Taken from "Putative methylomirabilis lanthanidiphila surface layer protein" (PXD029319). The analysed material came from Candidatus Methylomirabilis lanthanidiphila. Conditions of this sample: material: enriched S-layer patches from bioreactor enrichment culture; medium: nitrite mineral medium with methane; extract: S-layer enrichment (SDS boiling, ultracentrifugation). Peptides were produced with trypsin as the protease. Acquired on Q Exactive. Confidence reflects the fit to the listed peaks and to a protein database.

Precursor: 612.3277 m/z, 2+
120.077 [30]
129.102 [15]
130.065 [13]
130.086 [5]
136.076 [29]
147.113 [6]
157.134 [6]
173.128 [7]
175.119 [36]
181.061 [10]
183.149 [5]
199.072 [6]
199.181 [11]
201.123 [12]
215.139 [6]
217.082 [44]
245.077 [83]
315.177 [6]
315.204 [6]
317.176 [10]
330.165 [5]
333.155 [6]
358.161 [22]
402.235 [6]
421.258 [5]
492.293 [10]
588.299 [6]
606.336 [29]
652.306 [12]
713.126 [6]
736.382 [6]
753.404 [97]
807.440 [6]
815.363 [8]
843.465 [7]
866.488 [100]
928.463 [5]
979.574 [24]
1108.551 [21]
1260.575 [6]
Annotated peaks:
- 175.119: y1+
- 217.082: a2+
- 245.077: b2+
- 330.165: a3+
- 333.155: int. FNA
- 358.161: b3+
- 421.258: y3+
- 492.293: y4+
- 606.336: y5+
- 736.382: y6-NH3+
- 753.404: y6+
- 866.488: y7+
- 979.574: y8+
Leading candidate: DEILFNAFVR, 99%
Modified residues: none; Formula: C57H86N14O16; Precursor mass error: +5.1 ppm; Cleavages seen: 7 of 9; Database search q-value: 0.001; Source protein: NADH dehydrogenase subunit L (MELA_00378, A0A564ZFG0); Residues: 394-403; Organism: Candidatus Methylomirabilis; Stretches of unproven order: D1-E2, F8-V9